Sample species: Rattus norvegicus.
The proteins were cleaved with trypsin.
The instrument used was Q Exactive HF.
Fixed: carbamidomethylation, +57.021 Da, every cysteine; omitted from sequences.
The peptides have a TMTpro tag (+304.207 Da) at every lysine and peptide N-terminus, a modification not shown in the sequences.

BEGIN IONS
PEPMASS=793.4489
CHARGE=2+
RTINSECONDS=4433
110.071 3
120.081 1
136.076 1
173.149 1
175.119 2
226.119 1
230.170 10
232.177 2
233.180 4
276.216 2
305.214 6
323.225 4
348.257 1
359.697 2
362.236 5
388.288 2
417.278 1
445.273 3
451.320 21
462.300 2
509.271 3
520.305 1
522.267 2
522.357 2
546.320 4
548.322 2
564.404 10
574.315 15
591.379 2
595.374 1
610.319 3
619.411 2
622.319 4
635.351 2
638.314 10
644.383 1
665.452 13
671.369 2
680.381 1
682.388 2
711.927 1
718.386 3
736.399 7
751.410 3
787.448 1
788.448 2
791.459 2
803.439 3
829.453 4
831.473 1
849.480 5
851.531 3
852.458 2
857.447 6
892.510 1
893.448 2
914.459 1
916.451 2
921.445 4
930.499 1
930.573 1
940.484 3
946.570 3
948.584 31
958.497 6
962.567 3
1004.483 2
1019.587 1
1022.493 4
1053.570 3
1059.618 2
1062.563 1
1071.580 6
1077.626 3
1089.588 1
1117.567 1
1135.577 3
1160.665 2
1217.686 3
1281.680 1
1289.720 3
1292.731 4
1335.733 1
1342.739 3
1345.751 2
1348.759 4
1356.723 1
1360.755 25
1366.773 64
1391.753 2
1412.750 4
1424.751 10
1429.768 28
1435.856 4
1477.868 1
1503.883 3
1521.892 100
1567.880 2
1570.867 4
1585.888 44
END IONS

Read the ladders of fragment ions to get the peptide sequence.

Precursor m/z = 793.4489, charge = 2+, neutral mass = 1584.883 Da.

The y series goes from the C-terminus, and its starting value is water plus a proton (19.018):
y1 451.320: +432.302 = K(+304.21)
y2 564.404: +113.084 = L/I
y3 665.452: +101.048 = T
y4 851.531: +186.079 = W
y5 948.584: +97.053 = P
y6 1077.626: +129.042 = E
Difference between MH+ and the last y ion: 508.26 = a gap that fits G + M(+15.99), after taking off the terminal +304.21 (order open)

b ions, from the N-terminus, starting at a proton (1.007):
b1 362.236: +361.229 = G with the terminal +304.21
b2 509.271: +147.035 = M(+15.99)
b3 638.314: +129.043 = E
b5 921.445: +283.131 = a gap that fits P + W (order open)
b6 1022.493: +101.048 = T
b7 1135.577: +113.084 = L/I
Spacing between the final b ion and MH+ minus water: 432.30 = K(+304.21)

Assigned peptide GM(+15.99)EPWTLK, theoretical mass 1584.883 Da. The masses do not tell L from I, so that choice is not read from the ladders.

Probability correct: 99%
Annotation:
305.214: intact tag
362.236: b1
445.273: b2-CH4SO
451.320: y1
509.271: b2
564.404: y2
574.315: b3-CH4SO
610.319: a3
638.314: b3
665.452: y3
671.369: b4-CH4SO
851.531: y4
857.447: b5-CH4SO
893.448: a5
921.445: b5
930.573: y5-H2O
948.584: y5
958.497: b6-CH4SO
1004.483: b6-H2O
1022.493: b6
1059.618: y6-H2O
1071.580: b7-CH4SO
1077.626: y6
1117.567: b7-H2O
1135.577: b7
1160.665: y7-CH4SO
1585.888: precursor